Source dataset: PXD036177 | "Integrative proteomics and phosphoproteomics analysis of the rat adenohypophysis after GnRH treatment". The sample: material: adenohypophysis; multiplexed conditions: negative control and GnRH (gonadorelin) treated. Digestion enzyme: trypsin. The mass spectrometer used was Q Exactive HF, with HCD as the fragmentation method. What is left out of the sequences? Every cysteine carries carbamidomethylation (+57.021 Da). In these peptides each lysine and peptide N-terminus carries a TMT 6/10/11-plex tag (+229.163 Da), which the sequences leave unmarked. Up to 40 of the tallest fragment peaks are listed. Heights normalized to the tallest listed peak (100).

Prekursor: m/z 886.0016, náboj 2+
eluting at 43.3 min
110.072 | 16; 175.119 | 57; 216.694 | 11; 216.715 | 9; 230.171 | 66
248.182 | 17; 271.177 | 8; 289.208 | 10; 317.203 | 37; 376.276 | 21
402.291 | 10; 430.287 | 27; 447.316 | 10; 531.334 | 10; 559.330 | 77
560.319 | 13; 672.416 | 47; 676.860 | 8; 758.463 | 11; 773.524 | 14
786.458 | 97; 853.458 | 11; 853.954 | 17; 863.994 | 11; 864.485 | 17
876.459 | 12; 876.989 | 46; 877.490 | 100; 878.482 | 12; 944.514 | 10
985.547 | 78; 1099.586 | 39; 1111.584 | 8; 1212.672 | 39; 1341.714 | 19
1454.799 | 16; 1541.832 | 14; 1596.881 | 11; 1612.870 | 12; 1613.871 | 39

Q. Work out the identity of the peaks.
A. y(1) (175.12), whole tag (230.17), y(2)-17 (271.18), a(1) (289.21), b(1) (317.20), a(2) (402.29), b(2) (430.29), a(3) (531.33), b(3) (559.33), b(4) (672.42), a(5) (758.46), b(5) (786.46), precursor-18^2 (876.99), precursor-17^2 (877.49), y(9) (985.55), y(10) (1099.59), y(11) (1212.67), y(12) (1341.71), y(13) (1454.80), b(13) (1596.88)

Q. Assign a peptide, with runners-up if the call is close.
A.
#1 SLELNPNNSTALLR (prob. 99%)